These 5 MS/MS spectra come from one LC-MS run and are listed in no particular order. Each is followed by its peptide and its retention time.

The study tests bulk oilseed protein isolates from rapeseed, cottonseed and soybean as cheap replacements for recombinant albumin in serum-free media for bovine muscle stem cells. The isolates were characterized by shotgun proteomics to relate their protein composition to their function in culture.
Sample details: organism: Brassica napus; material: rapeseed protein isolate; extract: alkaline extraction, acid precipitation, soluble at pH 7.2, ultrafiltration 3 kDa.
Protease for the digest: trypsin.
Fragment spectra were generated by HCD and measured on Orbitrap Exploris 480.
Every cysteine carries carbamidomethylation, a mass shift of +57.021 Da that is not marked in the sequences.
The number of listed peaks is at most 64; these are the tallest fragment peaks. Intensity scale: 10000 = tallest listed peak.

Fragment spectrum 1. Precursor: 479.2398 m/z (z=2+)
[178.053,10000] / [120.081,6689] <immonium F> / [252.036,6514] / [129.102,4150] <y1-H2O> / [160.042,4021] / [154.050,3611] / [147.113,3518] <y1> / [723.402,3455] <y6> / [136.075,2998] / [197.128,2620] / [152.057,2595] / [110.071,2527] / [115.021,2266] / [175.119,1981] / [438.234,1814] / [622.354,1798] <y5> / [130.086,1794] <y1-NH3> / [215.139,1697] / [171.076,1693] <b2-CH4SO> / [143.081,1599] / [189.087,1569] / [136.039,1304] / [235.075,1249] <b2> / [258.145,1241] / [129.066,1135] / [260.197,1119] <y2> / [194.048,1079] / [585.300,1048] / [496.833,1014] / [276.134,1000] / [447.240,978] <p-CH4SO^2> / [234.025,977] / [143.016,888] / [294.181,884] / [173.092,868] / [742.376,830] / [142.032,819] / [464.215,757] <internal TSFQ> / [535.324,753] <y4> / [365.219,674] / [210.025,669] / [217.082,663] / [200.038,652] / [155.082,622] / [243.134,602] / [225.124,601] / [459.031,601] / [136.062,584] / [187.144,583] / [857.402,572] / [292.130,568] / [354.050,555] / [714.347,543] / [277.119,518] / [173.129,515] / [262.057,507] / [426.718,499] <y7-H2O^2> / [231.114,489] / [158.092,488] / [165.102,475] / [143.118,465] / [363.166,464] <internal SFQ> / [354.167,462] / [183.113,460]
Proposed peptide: SM[+15.9949]TSFQIK (near certain)
RT (min): 40.8

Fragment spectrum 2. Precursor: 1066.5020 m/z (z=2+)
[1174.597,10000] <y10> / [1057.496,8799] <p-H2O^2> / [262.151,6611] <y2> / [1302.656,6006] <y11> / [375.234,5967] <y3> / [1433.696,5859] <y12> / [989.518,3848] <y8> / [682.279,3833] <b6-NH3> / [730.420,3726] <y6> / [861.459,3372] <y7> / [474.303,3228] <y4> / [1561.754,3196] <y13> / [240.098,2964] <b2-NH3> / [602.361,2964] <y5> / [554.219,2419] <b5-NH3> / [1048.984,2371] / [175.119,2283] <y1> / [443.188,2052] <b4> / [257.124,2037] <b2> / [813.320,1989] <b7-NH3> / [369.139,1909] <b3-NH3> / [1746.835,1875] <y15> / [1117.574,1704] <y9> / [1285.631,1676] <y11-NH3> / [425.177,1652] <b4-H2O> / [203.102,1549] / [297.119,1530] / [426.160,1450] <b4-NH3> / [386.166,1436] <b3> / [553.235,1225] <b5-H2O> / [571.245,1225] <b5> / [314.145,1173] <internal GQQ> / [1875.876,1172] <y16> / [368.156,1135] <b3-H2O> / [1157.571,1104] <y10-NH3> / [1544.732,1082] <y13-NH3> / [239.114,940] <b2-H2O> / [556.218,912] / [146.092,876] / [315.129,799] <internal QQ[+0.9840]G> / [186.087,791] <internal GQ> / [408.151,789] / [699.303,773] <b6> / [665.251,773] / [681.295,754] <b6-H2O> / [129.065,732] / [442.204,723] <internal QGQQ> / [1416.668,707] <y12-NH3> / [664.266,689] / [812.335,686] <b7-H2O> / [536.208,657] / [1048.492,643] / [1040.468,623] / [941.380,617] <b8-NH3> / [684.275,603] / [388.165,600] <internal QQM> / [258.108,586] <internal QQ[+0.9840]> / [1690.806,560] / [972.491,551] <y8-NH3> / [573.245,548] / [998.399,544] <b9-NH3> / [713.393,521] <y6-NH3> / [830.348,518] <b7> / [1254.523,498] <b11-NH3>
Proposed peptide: QQQ[+0.9840]GQQMQGQQMQQVISR (near certain)
RT (min): 39.7

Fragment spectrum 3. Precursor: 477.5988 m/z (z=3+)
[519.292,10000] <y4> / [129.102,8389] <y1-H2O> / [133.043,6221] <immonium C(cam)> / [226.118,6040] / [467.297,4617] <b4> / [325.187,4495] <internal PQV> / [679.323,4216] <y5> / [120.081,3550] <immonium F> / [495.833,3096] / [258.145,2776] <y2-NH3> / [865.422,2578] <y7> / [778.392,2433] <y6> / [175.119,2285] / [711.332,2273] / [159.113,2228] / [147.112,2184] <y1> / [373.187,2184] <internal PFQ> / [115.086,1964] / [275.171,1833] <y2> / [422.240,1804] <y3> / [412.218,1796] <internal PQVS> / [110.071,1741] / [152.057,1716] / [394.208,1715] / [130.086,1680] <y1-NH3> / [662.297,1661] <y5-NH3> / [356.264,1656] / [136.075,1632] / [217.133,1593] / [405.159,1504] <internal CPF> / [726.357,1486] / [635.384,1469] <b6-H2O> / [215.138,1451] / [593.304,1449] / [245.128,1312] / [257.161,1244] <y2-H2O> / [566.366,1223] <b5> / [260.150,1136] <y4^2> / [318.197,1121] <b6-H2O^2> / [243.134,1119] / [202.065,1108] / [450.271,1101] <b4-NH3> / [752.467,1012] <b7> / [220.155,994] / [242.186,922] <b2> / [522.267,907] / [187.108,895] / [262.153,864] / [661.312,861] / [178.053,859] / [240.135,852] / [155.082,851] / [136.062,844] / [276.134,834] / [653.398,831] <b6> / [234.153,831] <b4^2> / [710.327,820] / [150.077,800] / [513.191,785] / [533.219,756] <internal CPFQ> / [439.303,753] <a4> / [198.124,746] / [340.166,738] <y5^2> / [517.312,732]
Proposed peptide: KIPQVSVCPFQK (near certain)
RT (min): 41.6

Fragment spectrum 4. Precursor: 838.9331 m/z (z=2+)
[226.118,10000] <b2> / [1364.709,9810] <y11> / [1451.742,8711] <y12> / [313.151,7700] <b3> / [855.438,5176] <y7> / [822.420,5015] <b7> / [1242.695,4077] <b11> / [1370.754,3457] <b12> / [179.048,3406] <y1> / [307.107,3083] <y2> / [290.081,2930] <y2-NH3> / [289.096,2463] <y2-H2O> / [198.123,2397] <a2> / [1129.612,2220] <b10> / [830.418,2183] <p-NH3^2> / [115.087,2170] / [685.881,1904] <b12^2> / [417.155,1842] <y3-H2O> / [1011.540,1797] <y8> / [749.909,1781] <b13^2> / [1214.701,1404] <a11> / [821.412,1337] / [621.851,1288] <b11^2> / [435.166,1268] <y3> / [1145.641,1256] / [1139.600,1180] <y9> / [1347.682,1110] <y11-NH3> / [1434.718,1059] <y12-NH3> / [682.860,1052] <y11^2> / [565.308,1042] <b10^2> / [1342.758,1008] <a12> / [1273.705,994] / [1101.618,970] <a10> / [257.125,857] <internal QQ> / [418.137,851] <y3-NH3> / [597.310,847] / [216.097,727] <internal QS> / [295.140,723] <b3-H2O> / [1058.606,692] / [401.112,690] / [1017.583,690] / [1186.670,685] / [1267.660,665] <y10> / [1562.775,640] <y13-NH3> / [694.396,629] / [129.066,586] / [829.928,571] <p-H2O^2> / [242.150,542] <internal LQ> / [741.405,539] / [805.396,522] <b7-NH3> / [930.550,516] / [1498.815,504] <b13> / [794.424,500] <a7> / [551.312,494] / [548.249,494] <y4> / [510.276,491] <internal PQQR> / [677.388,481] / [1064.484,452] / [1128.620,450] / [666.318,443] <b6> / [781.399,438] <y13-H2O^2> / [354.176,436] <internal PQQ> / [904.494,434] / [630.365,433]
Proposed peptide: PQSPQQRPPLLQQC (near certain)
RT (min): 40.3

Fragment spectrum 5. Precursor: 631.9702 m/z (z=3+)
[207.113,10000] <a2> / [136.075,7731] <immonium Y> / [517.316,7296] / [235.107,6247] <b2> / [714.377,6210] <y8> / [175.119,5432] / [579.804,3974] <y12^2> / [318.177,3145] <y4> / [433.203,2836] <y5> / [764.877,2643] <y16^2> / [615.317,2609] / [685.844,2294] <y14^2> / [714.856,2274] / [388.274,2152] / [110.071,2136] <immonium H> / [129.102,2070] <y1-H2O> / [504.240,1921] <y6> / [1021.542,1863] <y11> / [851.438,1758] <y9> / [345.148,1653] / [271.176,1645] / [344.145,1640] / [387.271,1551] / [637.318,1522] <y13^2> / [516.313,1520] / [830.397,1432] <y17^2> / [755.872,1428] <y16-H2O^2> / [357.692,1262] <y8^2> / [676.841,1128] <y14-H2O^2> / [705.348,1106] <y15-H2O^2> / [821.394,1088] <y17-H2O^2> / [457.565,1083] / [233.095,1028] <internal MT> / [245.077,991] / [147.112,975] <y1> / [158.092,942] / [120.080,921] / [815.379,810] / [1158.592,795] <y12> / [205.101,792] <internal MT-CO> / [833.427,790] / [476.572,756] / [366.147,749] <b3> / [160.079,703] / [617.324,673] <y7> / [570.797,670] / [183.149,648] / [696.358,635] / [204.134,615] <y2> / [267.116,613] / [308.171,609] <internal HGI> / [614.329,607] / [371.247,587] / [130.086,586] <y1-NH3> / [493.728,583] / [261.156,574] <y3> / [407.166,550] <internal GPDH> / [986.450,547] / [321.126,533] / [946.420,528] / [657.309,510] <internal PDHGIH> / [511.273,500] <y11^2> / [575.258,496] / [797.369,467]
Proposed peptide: AYMTGPDHGIHPLAN[+0.9840]GGGK (near certain)
RT (min): 37.7